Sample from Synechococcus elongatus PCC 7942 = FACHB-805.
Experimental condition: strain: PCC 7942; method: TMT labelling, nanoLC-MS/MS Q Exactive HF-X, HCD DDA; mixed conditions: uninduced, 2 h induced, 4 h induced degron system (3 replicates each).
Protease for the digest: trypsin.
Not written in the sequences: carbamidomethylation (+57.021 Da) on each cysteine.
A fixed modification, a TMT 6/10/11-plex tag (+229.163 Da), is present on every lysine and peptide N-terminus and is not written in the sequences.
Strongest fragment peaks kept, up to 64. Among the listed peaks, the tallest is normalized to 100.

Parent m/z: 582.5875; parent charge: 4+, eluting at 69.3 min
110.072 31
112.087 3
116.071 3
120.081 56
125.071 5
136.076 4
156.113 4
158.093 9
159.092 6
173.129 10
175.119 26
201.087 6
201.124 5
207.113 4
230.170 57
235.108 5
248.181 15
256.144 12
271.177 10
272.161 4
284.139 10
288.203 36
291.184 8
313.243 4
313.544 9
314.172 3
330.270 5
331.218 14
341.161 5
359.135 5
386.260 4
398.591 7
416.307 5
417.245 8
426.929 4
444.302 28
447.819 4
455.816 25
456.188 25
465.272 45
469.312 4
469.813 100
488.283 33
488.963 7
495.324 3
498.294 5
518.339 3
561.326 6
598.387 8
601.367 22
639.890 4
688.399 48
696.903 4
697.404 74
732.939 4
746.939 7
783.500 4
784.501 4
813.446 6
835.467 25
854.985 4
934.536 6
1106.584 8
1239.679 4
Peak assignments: 110.072 = imm H, 112.087 = imm R-NH3, 120.081 = imm F, 158.093 = y1-NH3, 159.092 = imm W, 173.129 = internal-SL-CO, 175.119 = y1, 201.087 = internal-AE, 201.124 = internal-SL, 207.113 = internal-FS-CO, 230.170 = intact tag, 235.108 = internal-FS, 256.144 = internal-PW-CO, 271.177 = y2-NH3, 272.161 = internal-SLA, 284.139 = internal-PW, 288.203 = y2, 291.184 = b3^2, 313.544 = b4^3, 314.172 = internal-LAE, 331.218 = b1, 341.161 = internal-PWG, 359.135 = internal-WGD, 416.307 = a2, 417.245 = y3, 426.929 = b7^3, 444.302 = b2, 456.188 = internal-PWGD, 465.272 = b8^3, 469.813 = b4^2, 488.283 = y4, 495.324 = internal-HK, 498.294 = b9^3, 518.339 = b5^2, 601.367 = y5, 639.890 = b7^2, 688.399 = y6, 697.404 = b8^2, 746.939 = b9^2, 835.467 = y7, 854.985 = b11-H2O^2, 934.536 = y8, 1106.584 = y10
Call: TIHKPWGDVFSLAELR
ID confidence: 0.99
Modified residues: only the fixed ones | Precursor error: +0.2 ppm | Bond coverage: 15 of 15 | Precursor neutral mass: 2326.321 Da